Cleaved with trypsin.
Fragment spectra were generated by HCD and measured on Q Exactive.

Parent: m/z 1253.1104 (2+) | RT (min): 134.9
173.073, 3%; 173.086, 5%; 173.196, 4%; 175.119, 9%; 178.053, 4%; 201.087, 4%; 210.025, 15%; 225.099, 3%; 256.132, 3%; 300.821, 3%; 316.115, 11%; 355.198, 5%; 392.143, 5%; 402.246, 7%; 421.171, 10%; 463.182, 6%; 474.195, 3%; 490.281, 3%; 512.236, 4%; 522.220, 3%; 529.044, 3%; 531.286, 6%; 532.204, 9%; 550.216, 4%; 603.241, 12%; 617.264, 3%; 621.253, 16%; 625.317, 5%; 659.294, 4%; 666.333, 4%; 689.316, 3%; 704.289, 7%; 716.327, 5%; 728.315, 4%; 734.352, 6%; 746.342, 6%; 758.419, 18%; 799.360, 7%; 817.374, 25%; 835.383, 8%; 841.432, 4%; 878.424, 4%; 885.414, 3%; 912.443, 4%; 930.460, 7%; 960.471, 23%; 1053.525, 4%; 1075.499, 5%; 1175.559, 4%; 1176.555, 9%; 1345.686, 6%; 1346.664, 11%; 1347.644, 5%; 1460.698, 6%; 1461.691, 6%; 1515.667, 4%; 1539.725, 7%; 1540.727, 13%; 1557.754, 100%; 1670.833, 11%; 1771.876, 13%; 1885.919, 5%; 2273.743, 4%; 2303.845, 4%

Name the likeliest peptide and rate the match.
SAFDEALTLPNGITN[Deamidated]SDNIENLR
Confidence in the match: secure, 98%
Alternative assignments: none

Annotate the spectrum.
y14 at 1557.754; b8-18 at 817.374; y8 at 960.471; y6 at 758.419; b6 at 621.253; y14-17 at 1540.727; y16 at 1771.876; b6-18 at 603.241; y15 at 1670.833; int DEA at 316.115; y12 at 1346.664; b4 at 421.171; b5-18 at 532.204; y1 at 175.119; y10 at 1176.555; b8 at 835.383; y3 at 402.246; y14-18 at 1539.725; b9-18 at 930.460; y13 isotope at 1461.691; int AFDE at 463.182; y4 at 531.286; y13 at 1460.698; y9 at 1075.499; b7-18 at 716.327; int FDE at 392.143; b5 at 550.216; int EA at 201.087; a5 at 522.220

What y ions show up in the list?
y1, y3, y4, y6, y8, y9, y10, y12, y13, y14, y15 and y16.